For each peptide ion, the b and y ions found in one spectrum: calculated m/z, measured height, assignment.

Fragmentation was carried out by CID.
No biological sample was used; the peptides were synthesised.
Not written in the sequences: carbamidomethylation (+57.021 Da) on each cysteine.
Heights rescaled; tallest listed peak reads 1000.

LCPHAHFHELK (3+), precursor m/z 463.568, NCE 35
	147.113 = 6 "y1"
	195.123 = 1 "y3(2+)"
	254.620 = 1 "b4(2+)"
	260.197 = 43 "y2"
	263.653 = 1 "y4(2+)"
	274.122 = 133 "b2"
	337.187 = 2 "y5(2+)"
	358.668 = 6 "b6(2+)"
	371.175 = 4 "b3"
	389.239 = 2 "y3"
	405.716 = 5 "y6(2+)"
	432.203 = 14 "b7(2+)"
	441.235 = 15 "y7(2+)"
	500.732 = 4 "b8(2+)"
	508.234 = 3 "b4"
	509.764 = 15 "y8(2+)"
	526.298 = 5 "y4"
	558.291 = 1000 "y9(2+)"
	565.253 = 102 "b9(2+)"
	579.271 = 3 "b5"
	621.795 = 31 "b10(2+)"
	638.306 = 45 "y10(2+)"
	673.367 = 9 "y5"
	716.330 = 3 "b6"
	810.426 = 2 "y6"
	863.398 = 1 "b7"
	881.463 = 9 "y7"
	1000.457 = 1 "b8"
	1018.522 = 1 "y8"

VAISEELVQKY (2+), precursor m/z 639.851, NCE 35
	182.081 = 16 "y1"
	284.197 = 58 "b3"
	310.176 = 281 "y2"
	371.229 = 27 "b4"
	438.235 = 174 "y3"
	498.256 = 6 "y8(2+)"
	500.271 = 81 "b5"
	537.303 = 178 "y4"
	549.314 = 766 "b10(2+)"
	554.798 = 192 "y9(2+)"
	629.314 = 122 "b6"
	650.387 = 46 "y5"
	742.398 = 362 "b7"
	779.430 = 77 "y6"
	841.467 = 595 "b8"
	908.472 = 84 "y7"
	969.525 = 1000 "b9"
	995.504 = 180 "y8"
	1097.620 = 417 "b10"
	1108.589 = 137 "y9"
	1179.626 = 9 "y10"

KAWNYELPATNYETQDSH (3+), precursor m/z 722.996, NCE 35
	243.109 = 38 "y2"
	294.125 = 6 "y5(2+)"
	332.166 = 3 "b5(2+)"
	358.136 = 84 "y3"
	386.219 = 14 "b3"
	396.687 = 25 "b6(2+)"
	440.178 = 40 "y7(2+)"
	453.229 = 53 "b7(2+)"
	486.194 = 72 "y4"
	497.199 = 62 "y8(2+)"
	500.262 = 13 "b4"
	501.756 = 62 "b8(2+)"
	537.274 = 59 "b9(2+)"
	547.723 = 135 "y9(2+)"
	583.241 = 2 "y10(2+)"
	587.242 = 433 "y5"
	631.768 = 716 "y11(2+)"
	644.820 = 160 "b11(2+)"
	663.325 = 64 "b5"
	688.310 = 100 "y12(2+)"
	716.285 = 175 "y6"
	726.351 = 6 "b12(2+)"
	752.831 = 6 "y13(2+)"
	790.873 = 297 "b13(2+)"
	792.367 = 296 "b6"
	834.363 = 13 "y14(2+)"
	841.396 = 93 "b14(2+)"
	879.348 = 269 "y7"
	891.384 = 23 "y15(2+)"
	905.426 = 1000 "b15(2+)"
	905.452 = 1000 "b7"
	962.939 = 31 "b16(2+)"
	984.424 = 18 "y16(2+)"
	993.391 = 125 "y8"
	1002.504 = 14 "b8"
	1006.455 = 48 "b17(2+)"
	1019.943 = 17 "y17(2+)"
	1073.542 = 129 "b9"
	1094.438 = 52 "y9"
	1165.476 = 17 "y10"
	1174.589 = 47 "b10"
	1262.528 = 38 "y11"
	1288.632 = 29 "b11"
	1375.612 = 1 "y12"
	1451.695 = 5 "b12"
	1580.738 = 3 "b13"

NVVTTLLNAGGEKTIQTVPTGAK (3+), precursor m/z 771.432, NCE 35
	237.140 = 1 "y5(2+)"
	275.171 = 5 "y3"
	313.187 = 58 "b3"
	337.198 = 2 "y7(2+)"
	376.219 = 3 "y4"
	401.227 = 24 "y8(2+)"
	414.235 = 21 "b4"
	457.769 = 38 "y9(2+)"
	473.272 = 144 "y5"
	508.293 = 8 "y10(2+)"
	515.282 = 9 "b5"
	572.340 = 68 "y6"
	628.366 = 62 "b6"
	636.862 = 18 "y12(2+)"
	649.359 = 38 "b13(2+)"
	665.372 = 67 "y13(2+)"
	673.388 = 92 "y7"
	693.883 = 70 "y14(2+)"
	699.883 = 183 "b14(2+)"
	729.402 = 56 "y15(2+)"
	741.451 = 51 "b7"
	756.425 = 97 "b15(2+)"
	786.423 = 196 "y16(2+)"
	801.446 = 265 "y8"
	820.454 = 21 "b16(2+)"
	842.965 = 190 "y17(2+)"
	855.493 = 15 "b8"
	870.978 = 32 "b17(2+)"
	899.507 = 114 "y18(2+)"
	914.531 = 63 "y9"
	920.512 = 85 "b18(2+)"
	926.531 = 47 "b9"
	950.031 = 151 "y19(2+)"
	969.039 = 5 "b19(2+)"
	983.552 = 37 "b10"
	1000.555 = 646 "y20(2+)"
	1015.578 = 23 "y10"
	1019.563 = 5 "b20(2+)"
	1040.573 = 8 "b11"
	1050.089 = 1000 "y21(2+)"
	1083.592 = 19 "b22(2+)"
	1099.623 = 7 "y22(2+)"
	1143.673 = 1 "y11"
	1169.616 = 16 "b12"
	1272.716 = 1 "y12"
	1297.711 = 6 "b13"
	1329.737 = 1 "y13"
	1386.759 = 2 "y14"
	1398.759 = 25 "b14"
	1457.796 = 1 "y15"
	1511.843 = 25 "b15"

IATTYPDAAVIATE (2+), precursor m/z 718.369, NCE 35
	249.108 = 155 "y2"
	286.176 = 40 "b3"
	320.145 = 160 "y3"
	387.224 = 31 "b4"
	433.229 = 220 "y4"
	532.298 = 460 "y5"
	550.287 = 542 "b5"
	603.335 = 185 "y6"
	647.340 = 25 "b6"
	674.372 = 43 "y7"
	762.367 = 32 "b7"
	789.399 = 42 "y8"
	833.404 = 185 "b8"
	886.452 = 1000 "y9"
	904.441 = 198 "b9"
	1003.509 = 438 "b10"
	1049.515 = 47 "y10"
	1116.594 = 378 "b11"
	1150.563 = 22 "y11"
	1187.631 = 236 "b12"
	1251.610 = 7 "y12"
	1288.678 = 57 "b13"
	1322.647 = 1 "y13"

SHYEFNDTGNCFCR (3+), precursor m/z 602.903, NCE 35
	175.119 = 55 "y1"
	225.098 = 74 "b2"
	241.613 = 5 "y3(2+)"
	259.106 = 1 "b4(2+)"
	321.628 = 126 "y4(2+)"
	332.640 = 16 "b5(2+)"
	335.150 = 215 "y2"
	378.649 = 119 "y5(2+)"
	388.162 = 39 "b3"
	389.661 = 63 "b6(2+)"
	407.160 = 236 "y6(2+)"
	447.175 = 128 "b7(2+)"
	457.684 = 230 "y7(2+)"
	482.218 = 555 "y3"
	497.699 = 1000 "b8(2+)"
	515.197 = 116 "y8(2+)"
	517.204 = 238 "b4"
	526.209 = 140 "b9(2+)"
	572.219 = 61 "y9(2+)"
	583.231 = 258 "b10(2+)"
	642.249 = 414 "y4"
	645.753 = 116 "y10(2+)"
	663.246 = 474 "b11(2+)"
	664.273 = 135 "b5"
	710.274 = 67 "y11(2+)"
	736.780 = 107 "b12(2+)"
	756.292 = 261 "y5"
	778.315 = 174 "b6"
	791.806 = 28 "y12(2+)"
	813.313 = 621 "y6"
	816.796 = 336 "b13(2+)"
	893.342 = 186 "b7"
	914.361 = 98 "y7"
	994.390 = 156 "b8"
	1029.388 = 22 "y8"
	1051.412 = 78 "b9"
	1143.431 = 1 "y9"
	1165.454 = 29 "b10"
	1290.499 = 1 "y10"
	1325.485 = 3 "b11"

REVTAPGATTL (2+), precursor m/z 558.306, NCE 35
	233.150 = 485 "y2"
	279.156 = 1 "b5(2+)"
	286.151 = 50 "b2"
	334.197 = 317 "y3"
	356.193 = 4 "b7(2+)"
	385.219 = 181 "b3"
	405.234 = 35 "y4"
	442.235 = 294 "b9(2+)"
	462.256 = 32 "y5"
	486.267 = 376 "b4"
	492.759 = 816 "b10(2+)"
	630.346 = 248 "y7"
	654.357 = 43 "b6"
	711.378 = 68 "b7"
	731.393 = 110 "y8"
	782.416 = 808 "b8"
	830.462 = 15 "y9"
	883.463 = 1000 "b9"
	959.504 = 1 "y10"
	984.511 = 92 "b10"

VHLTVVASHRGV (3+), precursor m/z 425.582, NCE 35
	166.108 = 50 "y3(2+)"
	175.108 = 3 "y2"
	226.137 = 3 "b4(2+)"
	234.638 = 59 "y4(2+)"
	237.135 = 336 "b2"
	275.671 = 3 "b5(2+)"
	278.154 = 137 "y5(2+)"
	313.672 = 195 "y6(2+)"
	325.205 = 17 "b6(2+)"
	331.209 = 46 "y3"
	350.219 = 88 "b3"
	360.724 = 21 "b7(2+)"
	363.206 = 110 "y7(2+)"
	404.240 = 22 "b8(2+)"
	412.741 = 63 "y8(2+)"
	451.266 = 28 "b4"
	463.264 = 213 "y9(2+)"
	468.268 = 147 "y4"
	472.769 = 13 "b9(2+)"
	519.806 = 1000 "y10(2+)"
	550.335 = 183 "b5"
	555.300 = 264 "y5"
	579.331 = 22 "b11(2+)"
	588.336 = 106 "y11(2+)"
	626.337 = 289 "y6"
	649.403 = 111 "b6"
	720.440 = 40 "b7"
	725.405 = 56 "y7"
	807.472 = 6 "b8"
	824.474 = 14 "y8"
	925.521 = 6 "y9"
	1038.605 = 1 "y10"

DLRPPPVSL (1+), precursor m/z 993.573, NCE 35
	318.202 = 1 "y3"
	385.219 = 84 "b3"
	415.255 = 14 "y4"
	482.272 = 3 "b4"
	512.308 = 74 "y5"
	579.325 = 1 "b5"
	609.361 = 295 "y6"
	676.378 = 1 "b6"
	765.462 = 70 "y7"
	775.446 = 17 "b7"
	862.478 = 80 "b8"
	878.546 = 1000 "y8"